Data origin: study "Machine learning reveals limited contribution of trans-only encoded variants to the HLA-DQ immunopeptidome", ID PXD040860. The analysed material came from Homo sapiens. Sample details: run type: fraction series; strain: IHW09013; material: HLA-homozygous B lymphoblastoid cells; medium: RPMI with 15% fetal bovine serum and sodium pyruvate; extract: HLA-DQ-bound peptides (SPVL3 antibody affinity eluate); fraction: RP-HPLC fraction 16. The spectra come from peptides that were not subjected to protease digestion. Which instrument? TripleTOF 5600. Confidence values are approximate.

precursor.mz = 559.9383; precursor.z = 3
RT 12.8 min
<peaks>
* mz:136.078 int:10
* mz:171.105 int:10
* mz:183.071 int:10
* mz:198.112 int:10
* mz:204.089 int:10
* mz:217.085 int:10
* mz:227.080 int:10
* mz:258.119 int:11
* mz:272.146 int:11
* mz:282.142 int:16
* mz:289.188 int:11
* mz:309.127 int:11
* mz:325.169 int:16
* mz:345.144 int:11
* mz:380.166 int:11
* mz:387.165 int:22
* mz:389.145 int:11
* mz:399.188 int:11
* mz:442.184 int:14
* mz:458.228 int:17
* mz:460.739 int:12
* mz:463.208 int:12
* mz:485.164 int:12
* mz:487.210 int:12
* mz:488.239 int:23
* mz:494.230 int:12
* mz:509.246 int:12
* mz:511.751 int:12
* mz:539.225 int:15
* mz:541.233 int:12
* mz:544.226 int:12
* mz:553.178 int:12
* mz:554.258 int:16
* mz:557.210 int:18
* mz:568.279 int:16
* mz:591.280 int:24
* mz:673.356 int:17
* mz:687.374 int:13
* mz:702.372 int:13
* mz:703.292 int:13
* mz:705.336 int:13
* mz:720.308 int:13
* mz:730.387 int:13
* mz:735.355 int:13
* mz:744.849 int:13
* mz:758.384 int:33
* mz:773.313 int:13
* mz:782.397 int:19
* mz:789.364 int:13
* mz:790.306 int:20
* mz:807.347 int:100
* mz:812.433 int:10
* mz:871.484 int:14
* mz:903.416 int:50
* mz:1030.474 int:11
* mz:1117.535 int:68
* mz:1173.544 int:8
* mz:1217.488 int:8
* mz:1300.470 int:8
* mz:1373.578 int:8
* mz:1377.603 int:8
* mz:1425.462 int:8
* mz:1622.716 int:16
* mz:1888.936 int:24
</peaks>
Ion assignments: 463.208 y4, 591.280 y5 +Q, 720.308 y6 +E, 807.347 y7 +S, 460.739 y8++ +I, 488.239 b5, 758.384 b8 +AAQ, 871.484 b9 +I, 703.292 y6-NH3, 789.364 y7-H2O, 790.306 y7-NH3, 903.416 y8-NH3, 1030.474 y9-H2O, 1173.544 y11-NH3, 744.849 y14-NH3++, 730.387 a8, 554.258 precursor-NH3+++, 345.144 internal SEQ, 458.228 internal QISE
Assignment: TAVDTAAQISEQKSND (0.90)
Calculated monoisotopic mass: 1676.7853 Da
Bonds covered: 6 of 15
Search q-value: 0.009
Source protein: HLA class I histocompatibility antigen, alpha chain E (HLA-E, P13747)
Position in protein: 155-170
Protein's organism: Homo sapiens
Precursor neutral mass: 1676.793 Da
Stretches of unproven order: T1-T5, A6-Q8, K13-D16